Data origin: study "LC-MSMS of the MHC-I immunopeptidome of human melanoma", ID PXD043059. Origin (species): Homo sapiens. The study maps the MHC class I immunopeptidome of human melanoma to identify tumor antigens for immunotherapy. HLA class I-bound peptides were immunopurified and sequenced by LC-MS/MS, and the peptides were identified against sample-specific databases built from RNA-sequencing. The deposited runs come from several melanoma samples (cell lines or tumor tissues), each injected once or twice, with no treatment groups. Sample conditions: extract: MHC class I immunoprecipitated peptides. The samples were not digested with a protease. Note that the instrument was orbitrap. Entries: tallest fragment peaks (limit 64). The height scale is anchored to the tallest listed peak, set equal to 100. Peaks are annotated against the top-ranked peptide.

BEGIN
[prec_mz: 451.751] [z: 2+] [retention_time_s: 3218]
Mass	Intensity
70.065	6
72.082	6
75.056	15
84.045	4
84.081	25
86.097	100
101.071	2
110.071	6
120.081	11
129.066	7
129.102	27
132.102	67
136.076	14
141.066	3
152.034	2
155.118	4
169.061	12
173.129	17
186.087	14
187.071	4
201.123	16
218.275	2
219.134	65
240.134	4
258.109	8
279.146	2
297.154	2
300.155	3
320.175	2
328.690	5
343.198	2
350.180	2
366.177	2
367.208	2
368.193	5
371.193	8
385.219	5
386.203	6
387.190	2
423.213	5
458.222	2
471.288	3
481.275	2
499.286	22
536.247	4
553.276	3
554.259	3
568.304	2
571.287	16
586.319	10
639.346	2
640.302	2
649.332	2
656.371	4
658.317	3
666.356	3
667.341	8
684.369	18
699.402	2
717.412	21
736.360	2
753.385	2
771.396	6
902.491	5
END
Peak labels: 84.045 [E-H2O immonium], 84.081 [K-NH3 immonium], 86.097 [L/I immonium], 101.071 [Q immonium], 129.066 [internal-AG], 132.102 [y1], 169.061 [b2-NH3], 186.087 [b2], 187.071 [internal-GE], 201.123 [y2-H2O], 219.134 [y2], 258.109 [internal-AGE], 297.154 [b3-NH3], 300.155 [internal-GEL], 367.208 [b4-H2O], 368.193 [b4-NH3], 371.193 [internal-AGEL], 385.219 [b4], 386.203 [b8++], 387.190 [internal-GELS], 553.276 [b6-H2O], 554.259 [b6-NH3], 571.287 [b6], 656.371 [a7], 666.356 [b7-H2O], 667.341 [b7-NH3], 684.369 [b7], 699.402 [y7-H2O], 717.412 [y7], 753.385 [b8-H2O], 771.396 [b8], 902.491 [precursor]
Likeliest peptide: GQKAGELSL (confidence 0.98)
Cleavages seen: 5 of 8
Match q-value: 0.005
Residues whose order the peaks leave open: G1-Q2, K3-A4, G5-E6